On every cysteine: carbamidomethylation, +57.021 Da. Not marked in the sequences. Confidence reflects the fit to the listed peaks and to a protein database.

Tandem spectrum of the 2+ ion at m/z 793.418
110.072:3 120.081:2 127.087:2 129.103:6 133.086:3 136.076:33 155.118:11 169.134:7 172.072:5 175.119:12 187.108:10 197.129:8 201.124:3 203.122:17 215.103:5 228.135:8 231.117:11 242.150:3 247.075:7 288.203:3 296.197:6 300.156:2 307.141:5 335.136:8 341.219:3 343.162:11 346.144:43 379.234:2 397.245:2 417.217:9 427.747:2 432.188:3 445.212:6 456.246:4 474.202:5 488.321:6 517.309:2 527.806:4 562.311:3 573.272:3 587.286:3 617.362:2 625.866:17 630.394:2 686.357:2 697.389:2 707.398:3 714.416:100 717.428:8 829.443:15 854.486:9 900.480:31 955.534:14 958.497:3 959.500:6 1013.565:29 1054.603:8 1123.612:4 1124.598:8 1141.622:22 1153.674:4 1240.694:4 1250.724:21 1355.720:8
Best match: VMDVQLADPETVLR
Chance of being right: 0.99
PTMs: none
Molecular formula: C68H116N18O23S
Calculated monoisotopic mass: 1584.8181 Da
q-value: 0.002
Measured neutral mass: 1584.821 Da
Order not shown by the fragments: V1-M2, T11-V12
Fragment annotation: 714.42 -> y6 | 346.14 -> b3 | 900.48 -> y8 | 1013.57 -> y9 | 1141.62 -> y10 | 203.12 -> a2 | 829.44 -> y7 | 175.12 -> y1 | 231.12 -> b2 | 343.16 -> internal DVQ | 187.11 -> internal DV-CO | 417.22 -> a4 | 228.14 -> internal VQ | 1124.60 -> y10-NH3 | 1355.72 -> y12 | 247.08 -> internal MD | 445.21 -> b4 | 488.32 -> y4 | 215.10 -> internal DV | 474.20 -> internal MDVQ | 1240.69 -> y11 | 1123.61 -> y10-H2O | 456.25 -> internal DVQL | 201.12 -> internal TV | 341.22 -> internal VQL | 242.15 -> internal QL | 573.27 -> b5 | 288.20 -> y2 | 562.31 -> y10-H2O++ | 697.39 -> y6-NH3 | 686.36 -> b6 | 617.36 -> y5 | 300.16 -> internal LAD

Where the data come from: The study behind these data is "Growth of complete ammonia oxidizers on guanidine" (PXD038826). Sample from Candidatus Nitrospira inopinata. Digestion: trypsin. Instrument: Q Exactive HF, HCD.